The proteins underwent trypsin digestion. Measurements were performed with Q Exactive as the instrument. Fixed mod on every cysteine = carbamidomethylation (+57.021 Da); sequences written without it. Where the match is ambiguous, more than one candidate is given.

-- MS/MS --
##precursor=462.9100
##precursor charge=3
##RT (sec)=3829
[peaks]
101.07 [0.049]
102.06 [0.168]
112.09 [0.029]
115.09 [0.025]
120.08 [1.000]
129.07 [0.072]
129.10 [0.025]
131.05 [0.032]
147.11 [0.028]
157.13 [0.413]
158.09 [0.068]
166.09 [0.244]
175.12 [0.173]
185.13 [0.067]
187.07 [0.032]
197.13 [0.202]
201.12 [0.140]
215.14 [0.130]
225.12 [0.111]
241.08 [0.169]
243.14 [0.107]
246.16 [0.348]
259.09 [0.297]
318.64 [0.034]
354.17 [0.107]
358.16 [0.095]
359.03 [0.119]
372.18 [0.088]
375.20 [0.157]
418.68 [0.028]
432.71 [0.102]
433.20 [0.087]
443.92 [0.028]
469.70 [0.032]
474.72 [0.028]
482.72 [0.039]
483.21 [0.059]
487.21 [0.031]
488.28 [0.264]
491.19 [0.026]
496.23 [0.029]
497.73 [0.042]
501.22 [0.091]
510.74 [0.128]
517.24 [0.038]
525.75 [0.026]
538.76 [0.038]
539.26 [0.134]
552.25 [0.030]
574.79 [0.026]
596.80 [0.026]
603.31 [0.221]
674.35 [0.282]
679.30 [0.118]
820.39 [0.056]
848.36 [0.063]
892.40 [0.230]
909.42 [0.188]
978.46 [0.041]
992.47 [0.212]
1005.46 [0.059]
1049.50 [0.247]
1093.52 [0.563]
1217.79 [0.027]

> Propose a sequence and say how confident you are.
EIEEVIADLEAR (confidence 0.99)

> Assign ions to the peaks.
y2 246.16, y6 674.35, y4 488.28, y5 603.31, y1 175.12, a1 102.06, y3 375.20, a2 215.14, b2-H2O 225.12, b3-H2O 354.17, b2 243.14, EEV internal 358.16, b4 501.22, b3 372.18, y1-NH3 158.09, b4-H2O 483.21, imm(R-NH3) 112.09

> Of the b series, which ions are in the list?
b2, b3 and b4.

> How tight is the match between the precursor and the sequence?
The expected m/z is 462.9086, making the error +3.1 ppm.

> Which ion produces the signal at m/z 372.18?
The identity of the m/z 372.18 peak is b3: the first 3 residues (EIE), charge 1+.